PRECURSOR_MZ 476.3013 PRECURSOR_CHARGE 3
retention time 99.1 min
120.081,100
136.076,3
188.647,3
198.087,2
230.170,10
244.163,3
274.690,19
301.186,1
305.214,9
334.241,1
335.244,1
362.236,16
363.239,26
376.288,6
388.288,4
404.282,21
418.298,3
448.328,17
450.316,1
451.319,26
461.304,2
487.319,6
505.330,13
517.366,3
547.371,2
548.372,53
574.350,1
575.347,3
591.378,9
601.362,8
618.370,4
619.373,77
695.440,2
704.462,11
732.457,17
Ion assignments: 451.319 y1; 548.372 y2; 274.690 y2^2+; 695.440 y3; 404.282 b1; 505.330 b2; 619.373 b3; 732.457 b4; 487.319 b2-H2O; 601.362 b3-H2O; 376.288 a1; 591.378 a3; 704.462 a4; 120.081 F immonium; 305.214 tag ion
Leading candidate: [TMTpro]-VTNIFPK[TMTpro], 0.99
Modified residues: a TMTpro tag on the N-terminus and a TMTpro tag on K7; Elemental formula: C55[13C]14H113N11[15N]4O16; Calculated monoisotopic mass: 1425.8841 Da; Mass error: -1.4 ppm; Matched intensity: 78%; Protein's organism: Homo sapiens

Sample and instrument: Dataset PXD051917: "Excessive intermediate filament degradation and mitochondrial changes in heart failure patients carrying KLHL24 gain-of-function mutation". The sample was sourced from Homo sapiens. For digestion, trypsin was used. The spectra come from Orbitrap Exploris 480, and fragmentation was by HCD.